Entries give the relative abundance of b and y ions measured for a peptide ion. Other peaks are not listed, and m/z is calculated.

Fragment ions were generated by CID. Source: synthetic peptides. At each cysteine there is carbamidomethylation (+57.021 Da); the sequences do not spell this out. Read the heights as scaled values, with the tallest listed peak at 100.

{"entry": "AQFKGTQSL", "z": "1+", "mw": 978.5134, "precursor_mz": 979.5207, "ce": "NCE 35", "mz_values": [347.193, 475.266, 505.262, 532.288, 633.357, 761.394, 780.425, 848.426, 908.484], "intensity_values": [20, 11, 2, 15, 93, 70, 100, 55, 3], "ion": ["y3", "b4", "y5", "b5", "y6", "b7", "y7", "b8", "y8"]}

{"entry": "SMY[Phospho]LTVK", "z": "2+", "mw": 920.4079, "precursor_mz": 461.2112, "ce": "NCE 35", "mz_values": [147.113, 219.080, 246.181, 347.229, 417.695, 575.194, 676.241, 703.343, 775.310, 834.383], "intensity_values": [5, 13, 3, 4, 14, 2, 2, 100, 2, 2], "ion": ["y1", "b2", "y2", "y3", "y6²⁺", "b4", "b5", "y5", "b6", "y6"]}

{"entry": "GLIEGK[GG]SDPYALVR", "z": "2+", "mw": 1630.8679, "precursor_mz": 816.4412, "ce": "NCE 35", "mz_values": [274.187, 284.197, 387.271, 400.219, 413.239, 417.229, 458.309, 460.745, 470.261, 506.259, 581.814, 610.325, 621.372, 623.309, 674.846, 679.851, 712.399, 718.425, 729.385, 731.388, 787.930, 799.431, 833.452, 914.458, 920.484, 1011.511, 1162.621, 1174.574, 1219.643, 1245.611, 1348.686, 1358.695, 1457.763], "intensity_values": [9, 4, 23, 3, 9, 6, 11, 2, 8, 3, 7, 17, 4, 3, 16, 7, 40, 100, 6, 40, 32, 52, 29, 46, 73, 3, 17, 9, 34, 11, 13, 17, 16], "ion": ["y2", "b3", "y3", "b7²⁺", "b4", "y7²⁺", "y4", "y8²⁺", "b5", "b9²⁺", "y9²⁺", "y10²⁺", "y5", "b11²⁺", "y11²⁺", "b12²⁺", "b6", "y6", "b13²⁺", "y12²⁺", "y13²⁺", "b7", "y7", "b8", "y8", "b9", "y9", "b10", "y10", "b11", "y11", "b12", "b13"]}

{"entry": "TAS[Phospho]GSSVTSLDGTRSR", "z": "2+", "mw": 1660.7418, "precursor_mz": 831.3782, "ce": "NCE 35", "mz_values": [262.151, 418.252, 496.760, 519.300, 546.294, 576.321, 589.810, 633.326, 661.837, 670.244, 691.348, 700.806, 744.322, 745.336, 771.292, 780.854, 804.432, 858.324, 891.464, 971.408, 992.512, 1086.435, 1091.580, 1244.504, 1400.605, 1487.637], "intensity_values": [2, 18, 5, 2, 8, 85, 16, 7, 100, 3, 8, 19, 13, 35, 3, 1, 10, 1, 5, 3, 8, 19, 1, 13, 2, 4], "ion": ["y2", "y3", "y9²⁺", "y4", "y10²⁺", "y5", "y11²⁺", "y12²⁺", "y13²⁺", "b7", "y6", "b14²⁺", "b15²⁺", "y14²⁺", "b8", "y15²⁺", "y7", "b9", "y8", "b10", "y9", "b11", "y10", "b13", "b14", "b15"]}

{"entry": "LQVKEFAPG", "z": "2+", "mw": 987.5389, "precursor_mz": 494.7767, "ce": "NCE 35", "mz_values": [173.092, 242.150, 244.129, 341.218, 408.734, 438.235, 457.261, 648.335, 745.424, 747.404, 816.461, 875.462], "intensity_values": [34, 13, 3, 5, 2, 9, 10, 10, 9, 31, 100, 4], "ion": ["y2", "b2", "y3", "b3", "b7²⁺", "y8²⁺", "b8²⁺", "y6", "b6", "y7", "b7", "y8"]}

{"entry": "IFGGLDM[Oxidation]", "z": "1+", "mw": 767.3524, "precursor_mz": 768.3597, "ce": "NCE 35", "mz_values": [261.160, 281.080, 318.181, 375.203, 394.164, 451.186, 488.287, 508.207, 603.314, 655.276], "intensity_values": [2, 27, 2, 20, 11, 16, 43, 100, 85, 36], "ion": ["b2", "y2", "b3", "b4", "y3", "y4", "b5", "y5", "b6", "y6"]}

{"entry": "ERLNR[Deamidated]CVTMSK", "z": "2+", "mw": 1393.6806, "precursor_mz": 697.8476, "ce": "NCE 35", "mz_values": [234.145, 283.154, 286.151, 335.685, 365.185, 415.701, 441.712, 465.235, 466.233, 498.734, 513.278, 515.759, 555.276, 565.301, 581.279, 624.795, 633.326, 670.363, 725.332, 830.394, 882.417, 929.462, 996.460, 1030.510, 1109.544, 1161.550, 1248.582, 1265.645], "intensity_values": [32, 2, 3, 2, 27, 4, 2, 2, 49, 14, 13, 10, 5, 38, 2, 17, 97, 100, 76, 7, 5, 67, 5, 29, 7, 81, 42, 4], "ion": ["y2", "y5²⁺", "b2", "b5²⁺", "y3", "b6²⁺", "y7²⁺", "b7²⁺", "y4", "y8²⁺", "b4", "b8²⁺", "y9²⁺", "y5", "b9²⁺", "b10²⁺", "y10²⁺", "b5", "y6", "b6", "y7", "b7", "y8", "b8", "y9", "b9", "b10", "y10"]}

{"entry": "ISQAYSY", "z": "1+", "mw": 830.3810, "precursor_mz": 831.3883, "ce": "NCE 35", "mz_values": [269.113, 329.182, 400.219, 432.177, 503.214, 563.282, 631.272, 650.314, 718.304], "intensity_values": [6, 9, 26, 25, 4, 100, 17, 53, 4], "ion": ["y2", "b3", "b4", "y3", "y4", "b5", "y5", "b6", "y6"]}

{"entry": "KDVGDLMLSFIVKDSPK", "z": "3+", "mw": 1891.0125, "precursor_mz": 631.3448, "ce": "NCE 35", "mz_values": [244.129, 331.198, 337.198, 343.198, 393.740, 446.225, 467.274, 480.247, 510.790, 515.246, 553.781, 567.332, 574.320, 610.323, 673.388, 689.394, 746.908, 759.371, 775.418, 781.418, 786.472, 824.934, 872.455, 873.461, 882.466, 933.540, 959.487, 1020.572, 1106.555, 1133.656, 1219.639, 1264.697, 1318.708], "intensity_values": [5, 10, 1, 1, 4, 6, 6, 2, 8, 4, 1, 5, 10, 3, 21, 13, 3, 9, 20, 20, 12, 39, 6, 12, 100, 7, 5, 9, 5, 3, 2, 1, 2], "ion": ["b2", "y3", "y6²⁺", "b3", "y7²⁺", "y4", "y8²⁺", "b9²⁺", "y9²⁺", "b5", "b10²⁺", "y10²⁺", "y5", "b11²⁺", "y6", "y12²⁺", "y13²⁺", "b7", "y14²⁺", "b14²⁺", "y7", "b15²⁺", "b8", "b16²⁺", "y16²⁺", "y8", "b9", "y9", "b10", "y10", "b11", "y11", "b12"]}

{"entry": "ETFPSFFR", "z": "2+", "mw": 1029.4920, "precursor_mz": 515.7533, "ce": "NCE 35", "mz_values": [175.119, 231.098, 322.187, 327.174, 378.166, 400.708, 451.232, 469.256, 475.219, 556.288, 562.251, 653.341, 709.319, 800.409, 856.388], "intensity_values": [15, 4, 21, 61, 6, 23, 4, 20, 6, 21, 1, 100, 1, 15, 2], "ion": ["y1", "b2", "y2", "y5²⁺", "b3", "y6²⁺", "y7²⁺", "y3", "b4", "y4", "b5", "y5", "b6", "y6", "b7"]}